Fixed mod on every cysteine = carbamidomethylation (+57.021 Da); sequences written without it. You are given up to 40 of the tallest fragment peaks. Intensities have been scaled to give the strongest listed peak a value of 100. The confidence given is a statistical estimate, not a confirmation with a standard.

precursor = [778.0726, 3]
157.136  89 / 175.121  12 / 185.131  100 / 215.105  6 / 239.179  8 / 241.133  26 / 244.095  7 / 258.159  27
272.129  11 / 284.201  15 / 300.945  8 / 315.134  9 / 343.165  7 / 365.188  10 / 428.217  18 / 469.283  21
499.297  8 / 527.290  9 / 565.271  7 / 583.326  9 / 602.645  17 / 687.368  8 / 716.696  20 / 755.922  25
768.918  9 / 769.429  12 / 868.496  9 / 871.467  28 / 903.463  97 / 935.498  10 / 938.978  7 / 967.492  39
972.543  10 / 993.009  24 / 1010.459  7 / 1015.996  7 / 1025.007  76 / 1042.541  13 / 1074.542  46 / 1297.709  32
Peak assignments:
365.188	y3
565.271	y5
1010.459	y9
903.463	y17²⁺
938.978	y18²⁺
967.492	y19²⁺
1025.007	y20²⁺
1074.542	y21²⁺
716.696	y21³⁺
185.131	b2
284.201	b3
527.290	b6
871.467	y17-CH4SO²⁺
935.498	y19-CH4SO²⁺
993.009	y20-CH4SO²⁺
1015.996	y20-H2O²⁺
1042.541	y21-CH4SO²⁺
157.136	a2
499.297	a6
215.105	int(VD)
244.095	int(DGA)
272.129	int(VDG)
343.165	int(VDGA)
Candidates:
  ALVDGAPTAIKEGVSKDDAEAM(+15.99)K (confidence 0.45)
  ALVDGAPTALKEGVSKDDAEAM(+15.99)K (confidence 0.45)
The I/L forms fit the peaks equally well.
Probably co-isolated: TRPVETLAPGVMQR [z=2] - y1 175.121, b2 258.159, b5 583.326, y6 687.368, b8 868.496, y9 972.543, y12 1297.709

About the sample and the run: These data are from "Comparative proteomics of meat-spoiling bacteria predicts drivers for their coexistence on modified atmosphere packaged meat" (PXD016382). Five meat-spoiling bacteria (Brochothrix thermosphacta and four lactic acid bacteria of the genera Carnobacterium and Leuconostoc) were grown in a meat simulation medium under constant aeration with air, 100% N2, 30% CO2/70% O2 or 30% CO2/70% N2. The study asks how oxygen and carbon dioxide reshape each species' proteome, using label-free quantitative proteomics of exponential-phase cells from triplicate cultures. Conditions of this sample: material: bacterial cells; medium: meat simulation medium; time: exponential growth phase. The peptides result from digestion with trypsin. For these measurements the instrument was Q Exactive HF-X and fragmentation was done by HCD.